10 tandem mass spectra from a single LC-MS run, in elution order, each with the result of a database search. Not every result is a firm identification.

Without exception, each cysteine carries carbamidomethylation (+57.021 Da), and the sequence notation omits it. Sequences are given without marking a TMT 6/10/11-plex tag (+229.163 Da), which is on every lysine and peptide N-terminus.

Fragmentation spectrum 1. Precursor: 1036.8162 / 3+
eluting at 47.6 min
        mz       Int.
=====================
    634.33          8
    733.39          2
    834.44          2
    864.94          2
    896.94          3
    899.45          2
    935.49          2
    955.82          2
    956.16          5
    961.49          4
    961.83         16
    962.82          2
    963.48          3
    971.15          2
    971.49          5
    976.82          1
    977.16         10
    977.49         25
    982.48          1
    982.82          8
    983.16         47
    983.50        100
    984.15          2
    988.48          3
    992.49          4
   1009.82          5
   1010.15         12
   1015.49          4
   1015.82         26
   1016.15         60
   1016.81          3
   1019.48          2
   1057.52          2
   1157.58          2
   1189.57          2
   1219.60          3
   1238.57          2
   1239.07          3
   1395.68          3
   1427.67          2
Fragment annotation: b_4 634.33 | b_5 733.39 | b_6 834.44 | b_7 935.49 | y_6-CH4SO 963.48 | b_14-H3PO4(2+) 992.49 | precursor-CH4SO(3+) 1015.49 | b_10-H3PO4 1219.60
Peptide: TTSDVTTTNS(ph)YEKDENM(ox)M(ox)NK
Confidence: low, 50%
Not ruled out: TTSDVTTT(ph)NSYEKDENM(ox)M(ox)NK - very low, 35%
Localization is not certain.
Species: Plasmodium falciparum
Measured neutral mass: 3107.427 Da

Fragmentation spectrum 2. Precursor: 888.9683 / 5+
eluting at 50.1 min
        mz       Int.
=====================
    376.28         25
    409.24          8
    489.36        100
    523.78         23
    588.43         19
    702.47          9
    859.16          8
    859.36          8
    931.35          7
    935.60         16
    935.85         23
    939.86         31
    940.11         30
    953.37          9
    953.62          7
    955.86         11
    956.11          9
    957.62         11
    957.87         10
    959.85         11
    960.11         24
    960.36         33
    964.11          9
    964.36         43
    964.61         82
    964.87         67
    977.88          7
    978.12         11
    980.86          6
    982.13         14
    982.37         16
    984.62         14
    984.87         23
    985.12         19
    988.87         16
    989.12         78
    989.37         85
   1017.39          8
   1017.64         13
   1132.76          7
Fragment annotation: y_1 376.28 | b_3(2+) 409.24 | y_2 489.36 | b_5(2+) 523.78 | y_3 588.43 | y_4 702.47
Peptide: DKDNDHSDEDEDDDDDDDDNHNHYNS(ph)NNVIK
Confidence: low, 45%
Not ruled out: DKDNDHS(ph)DEDEDDDDDDDDNHNHYNSNNVIK - very low, 10%; DKDNDHSDEDEDDDDDDDDNHNHY(ph)NSNNVIK - very low, 5%
Localization is not certain.
Measured neutral mass: 4439.805 Da

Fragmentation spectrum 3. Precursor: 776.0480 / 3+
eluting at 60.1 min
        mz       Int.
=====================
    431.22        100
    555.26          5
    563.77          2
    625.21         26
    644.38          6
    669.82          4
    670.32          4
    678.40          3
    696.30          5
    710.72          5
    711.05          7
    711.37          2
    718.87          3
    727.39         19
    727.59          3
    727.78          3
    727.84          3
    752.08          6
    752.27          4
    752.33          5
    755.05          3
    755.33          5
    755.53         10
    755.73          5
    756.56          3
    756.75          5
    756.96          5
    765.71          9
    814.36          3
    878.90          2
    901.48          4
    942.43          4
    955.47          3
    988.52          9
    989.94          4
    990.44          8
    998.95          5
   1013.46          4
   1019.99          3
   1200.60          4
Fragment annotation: y_4 555.26 | y_9(2+) 563.77 | b_4 644.38 | y_11(2+) 669.82 | y_11(2+) M+1 670.32 | y_6 814.36 | b_6 901.48 | y_7 942.43 | b_7 988.52 | y_17-H2O(2+) 990.44 | y_8 1013.46 | b_9 1200.60
Peptide: VSIDEQSPDIAQCVHENR
Confidence: fairly high, 90%
Mods: only the fixed ones
Species: Plasmodium falciparum
Measured neutral mass: 2325.122 Da

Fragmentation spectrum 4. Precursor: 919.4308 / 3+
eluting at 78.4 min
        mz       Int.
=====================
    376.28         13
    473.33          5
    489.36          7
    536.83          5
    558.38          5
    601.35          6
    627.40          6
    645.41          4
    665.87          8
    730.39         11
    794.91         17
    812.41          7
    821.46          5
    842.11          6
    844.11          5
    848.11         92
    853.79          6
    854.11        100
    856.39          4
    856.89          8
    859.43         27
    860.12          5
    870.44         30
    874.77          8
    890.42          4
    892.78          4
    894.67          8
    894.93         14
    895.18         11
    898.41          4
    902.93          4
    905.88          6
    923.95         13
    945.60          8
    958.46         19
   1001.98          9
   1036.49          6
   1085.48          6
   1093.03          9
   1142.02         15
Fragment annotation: y_1 376.28 | y_2 489.36 | b_5(2+) 536.83 | y_3-H3PO4 558.38 | b_6(2+) 601.35 | y_4-H3PO4 645.41 | b_7(2+) 665.87 | b_8(2+) 730.39 | b_9(2+) 794.91 | y_5-H3PO4 812.41 | b_10(2+) 859.43 | b_11(2+) 923.95 | b_12-H3PO4(2+) 958.46 | b_13-H3PO4(2+) 1001.98 | b_14-H3PO4(2+) 1085.48 | b_15-H3PO4(2+) 1142.02
Peptide: KINEEEEEEEES(ph)SS(ph)LK
Confidence: fairly high, 90%
Not ruled out: KINEEEEEEEES(ph)S(ph)SLK - very low, 5%
Localization is not certain.
Mods: phosphorylation on S12 and phosphorylation on S14
Species: Plasmodium falciparum
Measured neutral mass: 2755.271 Da

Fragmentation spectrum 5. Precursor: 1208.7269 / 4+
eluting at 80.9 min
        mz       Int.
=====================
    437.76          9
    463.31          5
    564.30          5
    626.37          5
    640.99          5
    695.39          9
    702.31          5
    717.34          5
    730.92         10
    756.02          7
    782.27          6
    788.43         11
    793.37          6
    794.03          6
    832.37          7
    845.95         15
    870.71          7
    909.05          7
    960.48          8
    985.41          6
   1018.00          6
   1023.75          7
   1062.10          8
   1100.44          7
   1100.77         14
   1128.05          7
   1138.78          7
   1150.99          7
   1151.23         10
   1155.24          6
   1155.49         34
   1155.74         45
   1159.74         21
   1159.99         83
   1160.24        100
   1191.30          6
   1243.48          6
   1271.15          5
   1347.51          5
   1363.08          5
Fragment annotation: b_4(2+) 437.76 | y_2 463.31 | b_9(3+) 564.30 | y_3 626.37 | y_4-H3PO4 695.39 | b_13(3+) 717.34 | b_7(2+) 730.92 | b_8(2+) 788.43 | y_4 793.37 | b_15(3+) 794.03 | b_16(3+) 832.37 | b_9(2+) 845.95 | b_17(3+) 870.71 | b_18(3+) 909.05 | b_11(2+) 960.48 | b_20(3+) 985.41 | b_12(2+) 1018.00 | b_21(3+) 1023.75 | b_22(3+) 1062.10 | b_23(3+) 1100.44 | b_23(3+) M+1 1100.77 | b_24(3+) 1138.78 | b_18(2+) 1363.08
Peptide: KGDDNKDDDNDDDDDDDDNDDDDDDES(ph)TIS(ph)YSK
Confidence: medium, 75%
Not ruled out: KGDDNKDDDNDDDDDDDDNDDDDDDEST(ph)IS(ph)YSK - very low, 20%
Localization is not certain.
Species: Plasmodium falciparum
Measured neutral mass: 4830.878 Da

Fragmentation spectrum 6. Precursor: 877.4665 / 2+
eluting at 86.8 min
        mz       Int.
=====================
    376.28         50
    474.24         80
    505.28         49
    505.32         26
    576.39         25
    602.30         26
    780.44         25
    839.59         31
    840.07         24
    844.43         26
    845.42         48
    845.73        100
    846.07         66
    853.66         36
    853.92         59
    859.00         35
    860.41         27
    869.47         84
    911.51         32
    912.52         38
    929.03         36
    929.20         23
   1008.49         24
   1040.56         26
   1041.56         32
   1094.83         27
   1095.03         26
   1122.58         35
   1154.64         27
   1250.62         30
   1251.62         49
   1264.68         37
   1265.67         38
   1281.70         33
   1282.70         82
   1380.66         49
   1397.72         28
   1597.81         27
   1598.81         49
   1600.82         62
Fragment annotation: y_1 376.28 | b_2 474.24 | y_2 505.32 | b_3 602.30 | b_5 844.43
Peptide: EDQLEYLEEK
Confidence: fairly high, 90%
Mods: only the fixed ones
Species: Plasmodium falciparum
Measured neutral mass: 1752.918 Da

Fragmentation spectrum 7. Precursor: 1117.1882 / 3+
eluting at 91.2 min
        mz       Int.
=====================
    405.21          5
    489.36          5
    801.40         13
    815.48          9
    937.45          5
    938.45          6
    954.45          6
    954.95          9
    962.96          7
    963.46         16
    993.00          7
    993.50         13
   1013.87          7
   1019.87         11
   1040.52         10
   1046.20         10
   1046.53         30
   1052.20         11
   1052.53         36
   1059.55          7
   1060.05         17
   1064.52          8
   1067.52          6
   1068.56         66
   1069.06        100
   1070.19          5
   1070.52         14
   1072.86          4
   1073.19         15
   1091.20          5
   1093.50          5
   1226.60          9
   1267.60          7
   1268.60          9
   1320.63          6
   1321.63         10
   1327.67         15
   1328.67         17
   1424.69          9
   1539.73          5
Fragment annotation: y_3 405.21 | b_5 801.40 | y_8 938.45 | y_17-H3PO4(2+) 962.96 | y_17-H3PO4(2+) M+1 963.46 | b_16(2+) 993.00 | b_16(2+) M+1 993.50 | y_11-H3PO4 1267.60 | y_11-H3PO4 M+1 1268.60 | b_10 1327.67 | b_10 M+1 1328.67
Peptide: NENVDIIANDQGNRTTPS(ph)YVAFTDTER
Confidence: low, 45%
Not ruled out: NENVDIIANDQGNRTT(ph)PSYVAFTDTER - very low, 5%; NENVDIIANDQGNRTTPSYVAFT(ph)DTER - very low, 5%
Localization is not certain.
Measured neutral mass: 3348.543 Da

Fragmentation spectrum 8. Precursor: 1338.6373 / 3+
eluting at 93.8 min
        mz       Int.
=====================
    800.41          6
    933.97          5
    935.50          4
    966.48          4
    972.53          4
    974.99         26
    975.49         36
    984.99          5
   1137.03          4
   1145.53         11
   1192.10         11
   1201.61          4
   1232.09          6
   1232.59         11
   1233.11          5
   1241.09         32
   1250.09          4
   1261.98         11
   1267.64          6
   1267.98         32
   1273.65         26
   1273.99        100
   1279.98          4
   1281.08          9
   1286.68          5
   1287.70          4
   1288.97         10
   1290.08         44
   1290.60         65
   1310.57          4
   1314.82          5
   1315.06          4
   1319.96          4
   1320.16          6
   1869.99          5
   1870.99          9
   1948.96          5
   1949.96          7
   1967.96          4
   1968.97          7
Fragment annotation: b_5 800.41 | y_16-H3PO4(2+) 935.50 | y_7-H3PO4 972.53 | b_13-H3PO4(2+) 974.99 | y_16-H2O(2+) 975.49 | b_8 1145.53 | b_18-H2O(2+) 1250.09 | y_10-H3PO4 1286.68 | y_16-H3PO4 1869.99 | y_16-H3PO4 M+1 1870.99 | b_13-H3PO4 1948.96 | y_16-H2O 1949.96 | y_16 1967.96 | y_16 M+1 1968.97
Peptide: INNNDETDEAKYT(ph)PQGSTISNIS(ph)INGNEK
Confidence: low, 45%
Not ruled out: INNNDETDEAKYT(ph)PQGSTIS(ph)NISINGNEK - very low, 5%
Localization is not certain.
Measured neutral mass: 4012.890 Da

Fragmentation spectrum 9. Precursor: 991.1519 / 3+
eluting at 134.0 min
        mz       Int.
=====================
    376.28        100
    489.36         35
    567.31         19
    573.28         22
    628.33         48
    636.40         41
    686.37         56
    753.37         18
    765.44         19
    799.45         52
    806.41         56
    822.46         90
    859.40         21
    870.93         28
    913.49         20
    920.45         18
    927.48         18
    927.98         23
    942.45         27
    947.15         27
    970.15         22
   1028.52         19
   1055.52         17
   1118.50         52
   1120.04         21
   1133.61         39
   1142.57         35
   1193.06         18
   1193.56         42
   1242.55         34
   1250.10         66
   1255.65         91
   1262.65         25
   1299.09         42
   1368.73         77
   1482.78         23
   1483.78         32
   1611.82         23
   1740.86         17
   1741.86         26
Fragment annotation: y_1 376.28 | y_2 489.36 | y_8-H3PO4(2+) 567.31 | b_3 573.28 | y_3 636.40 | b_4 686.37 | y_11-H3PO4(2+) 753.37 | y_4 765.44 | b_5 799.45 | y_5 822.46 | b_6 913.49 | b_7 1028.52 | y_7 1118.50 | y_8-H3PO4 1133.61 | b_8 1142.57 | b_9 1255.65 | y_9-H3PO4 1262.65 | b_10 1368.73 | b_11 1482.78 | b_11 M+1 1483.78 | b_12 1611.82 | b_13 1740.86 | b_13 M+1 1741.86
Peptide: NNDILNDNILNEELS(ph)EGEM(ox)IK
Confidence: high, 99%
Mods: phosphorylation on S15 and oxidation on M19
Species: Plasmodium falciparum
Measured neutral mass: 2970.434 Da

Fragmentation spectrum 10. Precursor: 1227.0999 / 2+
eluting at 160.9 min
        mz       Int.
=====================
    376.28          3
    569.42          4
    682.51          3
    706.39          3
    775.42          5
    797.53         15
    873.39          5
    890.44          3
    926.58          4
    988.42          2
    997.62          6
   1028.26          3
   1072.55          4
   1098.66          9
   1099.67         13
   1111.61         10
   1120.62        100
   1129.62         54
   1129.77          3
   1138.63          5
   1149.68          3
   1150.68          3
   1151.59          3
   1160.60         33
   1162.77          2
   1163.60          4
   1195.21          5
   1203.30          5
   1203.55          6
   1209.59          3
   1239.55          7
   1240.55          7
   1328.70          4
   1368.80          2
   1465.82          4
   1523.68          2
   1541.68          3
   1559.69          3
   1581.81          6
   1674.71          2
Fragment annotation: y_1 376.28 | b_3 569.42 | b_4 682.51 | y_4 706.39 | y_5-H3PO4 775.42 | b_5 797.53 | y_5 873.39 | y_6-H3PO4 890.44 | b_6 926.58 | y_6 988.42 | b_7 997.62 | b_8 1098.66 | b_8 M+1 1099.67
Peptide: ILLLDEATS(ph)SLDS(ph)NSEK
Confidence: low, 50%
Not ruled out: ILLLDEATSS(ph)LDS(ph)NSEK - low, 40%; ILLLDEATS(ph)SLDSNS(ph)EK - very low, 5%
Localization is not certain.
Species: Plasmodium falciparum
Measured neutral mass: 2452.185 Da

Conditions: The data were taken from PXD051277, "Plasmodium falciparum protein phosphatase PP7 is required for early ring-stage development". This one is from Plasmodium falciparum 3D7. Recorded for this sample: strain: 3D7 DiCre PP7-HA:loxP; material: schizonts (saponin-lysed parasite pellet); medium: RPMI 1640 with Albumax II in human erythrocytes; extract: SMOAC phosphopeptide enrichment, basic reversed-phase fractionation; tmt channels: vehicle (DMSO) vs rapamycin-induced PP7 disruption, 5 each; fraction: fraction 4. Proteolytic enzyme: trypsin. The mass spectrometer used was Orbitrap Eclipse, with CID as the fragmentation method.